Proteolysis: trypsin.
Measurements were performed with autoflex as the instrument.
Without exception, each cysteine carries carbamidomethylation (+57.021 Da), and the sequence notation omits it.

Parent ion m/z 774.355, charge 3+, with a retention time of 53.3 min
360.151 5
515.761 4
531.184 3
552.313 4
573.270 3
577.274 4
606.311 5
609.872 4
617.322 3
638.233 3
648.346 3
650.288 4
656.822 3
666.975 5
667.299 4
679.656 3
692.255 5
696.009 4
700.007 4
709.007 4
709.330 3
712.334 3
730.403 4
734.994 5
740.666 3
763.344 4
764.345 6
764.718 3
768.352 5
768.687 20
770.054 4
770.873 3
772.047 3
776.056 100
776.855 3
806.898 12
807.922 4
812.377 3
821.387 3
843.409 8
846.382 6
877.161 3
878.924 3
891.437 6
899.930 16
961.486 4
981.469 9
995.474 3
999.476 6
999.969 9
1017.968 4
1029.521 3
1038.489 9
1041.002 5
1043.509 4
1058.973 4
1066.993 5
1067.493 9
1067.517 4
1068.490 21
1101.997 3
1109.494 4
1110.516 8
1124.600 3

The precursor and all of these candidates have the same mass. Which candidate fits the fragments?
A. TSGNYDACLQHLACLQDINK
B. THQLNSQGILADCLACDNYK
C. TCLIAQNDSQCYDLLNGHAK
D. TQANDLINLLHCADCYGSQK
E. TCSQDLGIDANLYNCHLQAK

Candidate A. b and y ions matched in the spectrum: 12 for A, 1 for B, 2 for C, 2 for D and 1 for E.

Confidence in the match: 99%
Interpreted peaks: b4+ (360.151); y10++ (606.311); y5+ (617.322); b6+ (638.233); b7-NH3+ (692.255); y6+ (730.403); prec-H2O+++ (768.352); prec-NH3+++ (768.687); y13++ (806.898); y15++ (899.930); y8+ (961.486); y16++ (981.469); y17++ (1038.489); y18++ (1066.993); y18++ M+1 (1067.493); y19-NH3++ (1101.997); y19++ (1110.516)